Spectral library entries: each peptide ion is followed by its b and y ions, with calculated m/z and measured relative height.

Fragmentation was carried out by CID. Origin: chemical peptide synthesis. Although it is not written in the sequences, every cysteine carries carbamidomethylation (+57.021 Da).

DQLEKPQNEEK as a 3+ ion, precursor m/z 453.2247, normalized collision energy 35
244.093	250	b(2)
276.155	40	y(2)
357.177	50	b(3)
372.680	40	y(6)++
405.198	20	y(3)
436.727	110	y(7)++
486.219	10	b(4)
501.249	340	y(8)++
519.241	20	y(4)
541.759	20	b(9)++
557.791	999	y(9)++
606.281	20	b(10)++
614.314	30	b(5)
744.352	30	y(6)

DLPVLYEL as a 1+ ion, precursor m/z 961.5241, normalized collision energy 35
425.239	100	b(4)
537.292	100	y(4)
538.324	270	b(5)
701.387	759	b(6)
733.413	799	y(6)
830.429	999	b(7)
846.497	20	y(7)

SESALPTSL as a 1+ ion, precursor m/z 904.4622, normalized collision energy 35
417.234	999	y(4)
488.235	80	b(5)
530.318	90	y(5)
585.288	10	b(6)
601.356	10	y(6)
686.336	60	b(7)
688.388	40	y(7)
773.368	160	b(8)

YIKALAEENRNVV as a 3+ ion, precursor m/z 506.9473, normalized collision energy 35
277.155	20	b(2)
331.198	10	y(3)
395.229	40	b(7)++
459.750	50	b(8)++
487.299	10	y(4)
594.822	10	b(10)++
601.342	30	y(5)
621.844	60	y(11)++
651.844	290	b(11)++
660.408	20	b(6)
701.378	999	b(12)++
730.384	20	y(6)

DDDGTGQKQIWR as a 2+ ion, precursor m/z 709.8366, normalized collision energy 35
231.061	10	b(2)
361.198	130	y(2)
403.110	10	b(4)
458.262	40	y(7)++
473.199	20	b(9)++
474.282	150	y(3)
504.157	40	b(5)
508.785	80	y(8)++
529.741	60	b(10)++
537.296	989	y(9)++
561.179	30	b(6)
594.810	999	y(10)++
602.341	290	y(4)
622.781	60	b(11)++
652.323	549	y(11)++
689.237	320	b(7)
730.436	190	y(5)
817.332	40	b(8)
858.494	120	y(6)
915.516	300	y(7)
945.391	60	b(9)
1016.564	40	y(8)
1058.475	80	b(10)
1073.585	30	y(9)
1244.554	40	b(11)

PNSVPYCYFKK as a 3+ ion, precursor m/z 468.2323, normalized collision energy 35
147.113	50	y(1)
211.642	10	y(3)++
212.103	200	b(2)
275.208	30	y(2)
293.173	60	y(4)++
299.135	80	b(3)
373.189	210	y(5)++
398.203	210	b(4)
422.276	200	y(3)
454.720	30	y(6)++
495.256	260	b(5)
503.247	969	y(7)++
552.781	210	y(8)++
585.340	539	y(4)
596.297	829	y(9)++
628.792	30	b(10)++
653.318	999	y(10)++
658.320	200	b(6)
745.370	400	y(5)
818.350	40	b(7)
908.433	60	y(6)
1005.486	330	y(7)

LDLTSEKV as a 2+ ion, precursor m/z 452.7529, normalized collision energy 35
229.118	360	b(2)
246.181	60	y(2)
338.697	60	y(6)++
342.202	130	b(3)
375.224	120	y(3)
394.213	240	b(7)++
396.211	20	y(7)++
443.250	999	b(4)
462.256	280	y(4)
530.282	40	b(5)
563.304	470	y(5)
659.325	90	b(6)
676.388	759	y(6)
787.420	180	b(7)
791.415	140	y(7)

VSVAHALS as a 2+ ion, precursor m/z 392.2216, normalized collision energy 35
187.108	420	b(2)
219.134	40	y(2)
283.158	40	b(6)++
286.176	20	b(3)
290.171	50	y(3)
299.171	110	y(6)++
339.700	569	b(7)++
342.687	30	y(7)++
357.213	30	b(4)
427.230	60	y(4)
494.272	60	b(5)
498.267	340	y(5)
565.309	90	b(6)
597.336	999	y(6)
678.393	849	b(7)
684.367	410	y(7)

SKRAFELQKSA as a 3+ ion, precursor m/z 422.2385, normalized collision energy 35
177.087	246	y(2)
186.621	33	b(3)++
216.134	16	b(2)
217.124	16	y(4)++
222.140	33	b(4)++
273.666	147	y(5)++
295.674	164	b(5)++
305.182	164	y(3)
338.187	82	y(6)++
360.195	344	b(6)++
372.235	115	b(3)
411.721	131	y(7)++
416.737	33	b(7)++
433.241	164	y(4)
443.272	82	b(4)
447.240	82	y(8)++
480.767	262	b(8)++
525.291	311	y(9)++
544.814	999	b(9)++
546.325	377	y(5)
588.330	295	b(10)++
589.338	131	y(10)++
590.341	164	b(5)
675.367	98	y(6)
719.383	147	b(6)
832.468	82	b(7)
960.526	213	b(8)